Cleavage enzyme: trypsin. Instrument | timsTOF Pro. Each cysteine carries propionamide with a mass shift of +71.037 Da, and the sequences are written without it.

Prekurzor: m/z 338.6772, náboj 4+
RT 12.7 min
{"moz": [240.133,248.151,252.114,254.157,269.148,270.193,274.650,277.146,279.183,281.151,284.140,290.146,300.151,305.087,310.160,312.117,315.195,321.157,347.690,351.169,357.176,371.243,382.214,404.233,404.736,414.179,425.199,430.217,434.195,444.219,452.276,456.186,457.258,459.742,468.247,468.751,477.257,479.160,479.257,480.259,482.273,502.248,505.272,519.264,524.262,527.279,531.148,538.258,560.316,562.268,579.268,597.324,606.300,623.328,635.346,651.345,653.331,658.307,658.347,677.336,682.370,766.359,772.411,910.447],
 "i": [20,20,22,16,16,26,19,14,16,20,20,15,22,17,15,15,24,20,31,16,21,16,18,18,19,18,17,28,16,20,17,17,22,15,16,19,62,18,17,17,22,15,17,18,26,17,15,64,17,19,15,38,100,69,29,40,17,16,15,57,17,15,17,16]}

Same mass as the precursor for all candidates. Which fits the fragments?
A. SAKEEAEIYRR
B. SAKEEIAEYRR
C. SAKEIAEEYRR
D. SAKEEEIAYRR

B
Matches among the b and y ions: 3 for A, 6 for B, 3 for C and 3 for D.

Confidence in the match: 90%
Marked peaks:
* 623.328 = y4
* 347.690 = y5(2+)
* 404.233 = y6(2+)
* 468.751 = y7(2+)
* 597.324 = y9(2+)
* 658.347 = b6
* 477.257 = y3-17
* 606.300 = y4-17
* 677.336 = y5-17
* 459.742 = y7-18(2+)
* 524.262 = y8-18(2+)
* 321.157 = b6-17(2+)
* 502.248 = b9-18(2+)
* 404.736 = y6(2+) M+1